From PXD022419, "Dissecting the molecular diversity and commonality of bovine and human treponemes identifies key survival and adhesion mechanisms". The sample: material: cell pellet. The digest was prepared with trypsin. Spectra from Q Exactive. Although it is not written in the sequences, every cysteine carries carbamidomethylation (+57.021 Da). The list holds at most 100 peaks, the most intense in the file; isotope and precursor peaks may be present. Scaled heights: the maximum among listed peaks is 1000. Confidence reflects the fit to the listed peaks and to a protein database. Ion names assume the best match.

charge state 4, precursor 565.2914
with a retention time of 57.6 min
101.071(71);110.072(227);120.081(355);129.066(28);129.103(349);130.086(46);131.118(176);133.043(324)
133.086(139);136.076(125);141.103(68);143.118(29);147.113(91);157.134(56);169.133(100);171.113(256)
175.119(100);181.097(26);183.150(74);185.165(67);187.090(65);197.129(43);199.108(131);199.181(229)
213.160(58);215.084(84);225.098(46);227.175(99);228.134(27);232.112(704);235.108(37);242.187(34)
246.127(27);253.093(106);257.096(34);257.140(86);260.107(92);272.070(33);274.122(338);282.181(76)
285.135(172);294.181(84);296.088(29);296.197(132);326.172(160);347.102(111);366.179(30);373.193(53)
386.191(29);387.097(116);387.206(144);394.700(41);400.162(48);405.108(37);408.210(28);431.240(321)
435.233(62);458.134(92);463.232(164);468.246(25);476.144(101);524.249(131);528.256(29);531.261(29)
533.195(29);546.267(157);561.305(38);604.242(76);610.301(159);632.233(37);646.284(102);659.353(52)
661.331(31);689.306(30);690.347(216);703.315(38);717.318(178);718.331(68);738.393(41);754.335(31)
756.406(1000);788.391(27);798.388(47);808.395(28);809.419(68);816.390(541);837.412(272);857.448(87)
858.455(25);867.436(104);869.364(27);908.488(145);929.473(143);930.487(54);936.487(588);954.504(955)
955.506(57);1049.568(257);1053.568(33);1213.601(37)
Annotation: 175.12 (y(1) +R) | 181.10 (y(3)^2+ +GE) | 524.25 (y(4) +Y) | 754.34 (y(6) +TE) | 869.36 (y(7) +D) | 408.21 (b(3) +NRH) | 690.35 (b(6) +PGQ) | 837.41 (b(7) +F) | 936.49 (b(8) +V) | 1049.57 (b(9) +L) | 809.42 (a(7)) | 908.49 (a(8)) | 101.07 (imm(Q)) | 110.07 (imm(H)) | 120.08 (imm(F)) | 136.08 (imm(Y))
Candidate: NRHPGQFVLVQLDTEYGER (prob. 99%)
Modified residues: none
Formula: C99H152N30O31
Monoisotopic mass: 2257.1240 Da
Precursor mass error: +5.5 ppm
Intensity explained: 21%
Bonds covered: 10 of 18
Neutral mass: 2257.136 Da
Probably co-isolated: IKECDAVIICVPTPLDHFK (4+), giving 147.11 (y(1)) | 242.19 (b(2)) | 294.18 (y(2)) | 431.24 (y(3)) | 531.26 (b(4)) | 546.27 (y(4)) | 646.28 (b(5)) | 659.35 (y(5)) | 756.41 (y(6)) | 816.39 (b(7)) | 857.45 (y(7)) | 929.47 (b(8)) | 954.50 (y(8)) | 1053.57 (y(9)) | 1213.60 (y(10))